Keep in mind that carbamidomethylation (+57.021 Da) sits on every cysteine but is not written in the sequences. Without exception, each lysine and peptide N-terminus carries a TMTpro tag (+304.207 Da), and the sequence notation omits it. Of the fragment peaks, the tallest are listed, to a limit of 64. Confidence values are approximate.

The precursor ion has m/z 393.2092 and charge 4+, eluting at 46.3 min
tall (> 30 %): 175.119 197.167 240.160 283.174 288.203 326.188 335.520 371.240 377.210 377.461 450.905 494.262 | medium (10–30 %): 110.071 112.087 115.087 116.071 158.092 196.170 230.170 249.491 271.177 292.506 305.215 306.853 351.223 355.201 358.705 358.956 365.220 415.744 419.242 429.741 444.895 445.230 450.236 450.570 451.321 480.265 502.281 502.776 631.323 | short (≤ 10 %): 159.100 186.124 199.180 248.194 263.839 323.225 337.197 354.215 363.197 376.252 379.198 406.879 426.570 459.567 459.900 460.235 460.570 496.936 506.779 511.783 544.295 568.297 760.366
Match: RREEEM[Oxidation]MIR [tentative]; or RREEEMM[Oxidation]IR [doubtful]
The site of the modification is ambiguous.
From protein: Splicing factor, proline- and glutamine-rich (SFPQ, P23246); Taxon: Homo sapiens
Assigned peaks under the best match: y1 at 175.119 | prec-CH4SO++++ at 377.210 | prec-CH4SO++++ isotope at 377.461 | b5+++ at 335.520 | y2 at 288.203 | b5-NH3++ at 494.262 | b4+++ at 292.506 | b4-NH3++ at 429.741 | y4-CH4SO at 502.281 | immonium R-NH3 at 112.087 | y1-NH3 at 158.092 | b5++ at 502.776 | y5-CH4SO at 631.323 | tag ion at 305.215 | b3-NH3++ at 365.220 | b3+++ at 249.491 | y2-NH3 at 271.177 | y3 at 419.242 | y6-CH4SO at 760.366

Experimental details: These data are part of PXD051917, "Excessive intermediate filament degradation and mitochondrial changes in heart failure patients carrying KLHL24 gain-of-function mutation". The sample material stems from Homo sapiens. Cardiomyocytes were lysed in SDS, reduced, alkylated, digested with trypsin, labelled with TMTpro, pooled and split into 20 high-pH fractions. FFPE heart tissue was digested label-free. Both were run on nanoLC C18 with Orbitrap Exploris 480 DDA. Protease used: trypsin. Instrument used: Orbitrap Exploris 480. Fragmentation used: HCD.